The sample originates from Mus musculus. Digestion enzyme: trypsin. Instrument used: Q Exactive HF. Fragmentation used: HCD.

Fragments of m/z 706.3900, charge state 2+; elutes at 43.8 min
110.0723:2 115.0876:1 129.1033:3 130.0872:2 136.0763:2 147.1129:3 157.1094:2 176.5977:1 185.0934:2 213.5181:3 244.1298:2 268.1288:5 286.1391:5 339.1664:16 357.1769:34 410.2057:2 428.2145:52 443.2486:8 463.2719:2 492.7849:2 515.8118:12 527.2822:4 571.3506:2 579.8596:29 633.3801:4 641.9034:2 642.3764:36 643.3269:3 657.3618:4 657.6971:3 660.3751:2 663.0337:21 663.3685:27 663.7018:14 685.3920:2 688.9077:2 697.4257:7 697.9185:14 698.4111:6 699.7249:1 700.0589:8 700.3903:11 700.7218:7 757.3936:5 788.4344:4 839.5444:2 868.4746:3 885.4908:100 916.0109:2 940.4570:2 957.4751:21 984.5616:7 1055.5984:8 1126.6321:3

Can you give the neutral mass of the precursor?
Using (m/z − 1.00728) × 2, the mass is 1410.765 Da.

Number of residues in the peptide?
A total of 16 residues.

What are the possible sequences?
(ac)-AATAAVPGAAAGRASK [confident]

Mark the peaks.
129.10 (y1-H2O), 130.09 (y1-NH3), 147.11 (y1), 185.09 (b2), 244.13 (internal ATA), 268.13 (b3-H2O), 286.14 (b3), 339.17 (b4-H2O), 357.18 (b4), 410.21 (b5-H2O), 428.21 (b5), 443.25 (y10 2+), 492.78 (y11 2+), 527.28 (b6), 660.38 (y7), 788.43 (y9), 885.49 (y10), 984.56 (y11), 1055.60 (y12), 1126.63 (y13)